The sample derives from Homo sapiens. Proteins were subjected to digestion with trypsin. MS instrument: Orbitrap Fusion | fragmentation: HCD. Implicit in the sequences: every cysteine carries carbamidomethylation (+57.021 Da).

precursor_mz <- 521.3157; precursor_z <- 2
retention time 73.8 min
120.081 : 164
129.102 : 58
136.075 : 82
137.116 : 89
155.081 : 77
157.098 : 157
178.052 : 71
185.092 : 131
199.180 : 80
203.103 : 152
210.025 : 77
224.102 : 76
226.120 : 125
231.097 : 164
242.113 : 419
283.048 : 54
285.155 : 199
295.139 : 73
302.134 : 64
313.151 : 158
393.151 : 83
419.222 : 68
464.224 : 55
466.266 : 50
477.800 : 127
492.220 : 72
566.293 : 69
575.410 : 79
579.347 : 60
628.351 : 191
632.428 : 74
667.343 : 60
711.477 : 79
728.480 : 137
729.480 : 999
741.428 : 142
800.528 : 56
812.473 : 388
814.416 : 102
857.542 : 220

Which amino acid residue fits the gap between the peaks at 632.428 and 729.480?
The match is proline (P): gap 97.052, residue mass 97.053.

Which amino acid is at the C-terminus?
K (lysine).

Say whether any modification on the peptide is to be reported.
Yes, list a SILAC label on K11.

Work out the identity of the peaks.
PG internal (155.081); a2 (157.098); b2 (185.092); b3-H2O (224.102); PGA internal (226.120); b3 (242.113); a4 (285.155); b4-H2O (295.139); b4 (313.151); PGPLT internal (466.266); y10 2+ (477.800); y5 (575.410); PGPLTL internal (579.347); y6 (632.428); y7-H2O (711.477); y7 (729.480); y9 (857.542)

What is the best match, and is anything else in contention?
SPGAPGPLTLK[Label:2H(4)]
Confidence: 99%
Other contenders: none

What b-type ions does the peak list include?
b2, b3 and b4.

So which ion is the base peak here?
You are looking at y7 at m/z 729.480, which corresponds to the last 7 residues (PGPLTLK), charge 1+.

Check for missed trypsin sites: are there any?
Count: 0.

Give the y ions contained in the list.
y5, y6, y7, y9 and y10.